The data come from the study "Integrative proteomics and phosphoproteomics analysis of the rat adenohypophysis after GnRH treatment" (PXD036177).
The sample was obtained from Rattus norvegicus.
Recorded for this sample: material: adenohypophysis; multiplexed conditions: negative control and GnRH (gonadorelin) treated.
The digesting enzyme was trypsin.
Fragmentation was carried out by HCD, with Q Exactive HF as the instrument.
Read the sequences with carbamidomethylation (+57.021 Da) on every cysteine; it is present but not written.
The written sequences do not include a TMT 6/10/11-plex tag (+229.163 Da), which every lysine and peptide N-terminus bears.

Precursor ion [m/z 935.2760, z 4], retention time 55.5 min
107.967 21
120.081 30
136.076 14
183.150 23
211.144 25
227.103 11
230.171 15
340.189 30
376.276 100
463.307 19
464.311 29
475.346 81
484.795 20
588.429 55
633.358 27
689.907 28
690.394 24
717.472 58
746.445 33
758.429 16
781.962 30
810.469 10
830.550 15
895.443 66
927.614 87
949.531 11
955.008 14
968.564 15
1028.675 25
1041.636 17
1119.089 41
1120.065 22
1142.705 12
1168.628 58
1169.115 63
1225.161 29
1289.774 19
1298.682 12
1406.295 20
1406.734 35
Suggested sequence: RDGSIPLPAEILAGGCAGGSQVIFTNPLEIVK
Confidence: 99%
Lower-ranked matches: none
Precursor mass error: +4.2 ppm | Explained intensity: 73% | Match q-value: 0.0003 | From protein: Electrogenic aspartate/glutamate antiporter SLC25A12, mitochondrial (Slc25a12, F1LX07) | Position in protein: 419-450 | Species: Rattus norvegicus | Precursor neutral mass: 3737.075 Da | Order not shown by the fragments: R1-I5, P6-L7, P8-E10, G15-Q21
What each peak is:
107.967 21 ?
120.081 30 Imm-F
136.076 14 ?
183.150 23 int IP-CO
211.144 25 int IP
227.103 11 ?
230.171 15 tag ion
340.189 30 int PLE
376.276 100 y1
463.307 19 ?
464.311 29 y6++
475.346 81 y2
484.795 20 b7++
588.429 55 y3
633.358 27 b10++
689.907 28 b11++
690.394 24 ?
717.472 58 y4
746.445 33 b12++
758.429 16 b5
781.962 30 b13++
810.469 10 b14++
830.550 15 y5
895.443 66 ?
927.614 87 y6
949.531 11 ?
955.008 14 ?
968.564 15 b7
1028.675 25 ?
1041.636 17 y7
1119.089 41 b21++
1120.065 22 ?
1142.705 12 y8
1168.628 58 b22++
1169.115 63 ?
1225.161 29 b23++
1289.774 19 y9
1298.682 12 b24++
1406.295 20 ?
1406.734 35 ?